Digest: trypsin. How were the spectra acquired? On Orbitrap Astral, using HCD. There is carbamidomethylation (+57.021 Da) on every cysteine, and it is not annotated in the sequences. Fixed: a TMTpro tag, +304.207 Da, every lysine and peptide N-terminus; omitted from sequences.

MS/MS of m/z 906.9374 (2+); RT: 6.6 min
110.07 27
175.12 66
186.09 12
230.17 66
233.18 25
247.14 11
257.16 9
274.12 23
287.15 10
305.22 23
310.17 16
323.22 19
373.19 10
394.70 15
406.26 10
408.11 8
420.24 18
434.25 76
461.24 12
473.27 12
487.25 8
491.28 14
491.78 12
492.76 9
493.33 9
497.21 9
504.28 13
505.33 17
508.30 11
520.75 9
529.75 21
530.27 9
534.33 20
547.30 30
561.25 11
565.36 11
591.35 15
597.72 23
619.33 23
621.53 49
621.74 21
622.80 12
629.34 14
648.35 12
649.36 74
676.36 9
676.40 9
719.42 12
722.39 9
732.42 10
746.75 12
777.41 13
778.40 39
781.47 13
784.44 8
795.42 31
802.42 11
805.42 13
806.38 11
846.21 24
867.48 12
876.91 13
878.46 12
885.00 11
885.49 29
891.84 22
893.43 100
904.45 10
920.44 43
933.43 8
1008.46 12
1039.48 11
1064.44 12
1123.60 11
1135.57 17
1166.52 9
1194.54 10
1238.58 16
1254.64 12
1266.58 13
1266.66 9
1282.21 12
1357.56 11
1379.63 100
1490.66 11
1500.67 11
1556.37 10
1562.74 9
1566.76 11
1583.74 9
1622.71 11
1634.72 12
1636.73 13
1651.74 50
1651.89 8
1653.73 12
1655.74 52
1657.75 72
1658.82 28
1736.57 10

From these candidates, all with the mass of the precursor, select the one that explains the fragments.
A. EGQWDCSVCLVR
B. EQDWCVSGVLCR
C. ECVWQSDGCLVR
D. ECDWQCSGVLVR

The answer is EGQWDCSVCLVR, option A.

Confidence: very strong, 99%
Ions assigned: 175.12: y1+; 547.30: y4+; 893.43: y7+; 1008.46: y8+; 1194.54: y9+; 1379.63: y11+; 434.25: b1+; 491.28: b2+; 619.33: b3+; 805.42: b4+; 920.44: b5+; 1266.58: b8+; 257.16: y2-NH3+; 530.27: y4-NH3+; 629.34: y5-NH3+; 473.27: b2-H2O+; 406.26: a1+; 591.35: a3+; 1238.58: a8+; 373.19: internal VCL; 305.22: tag ion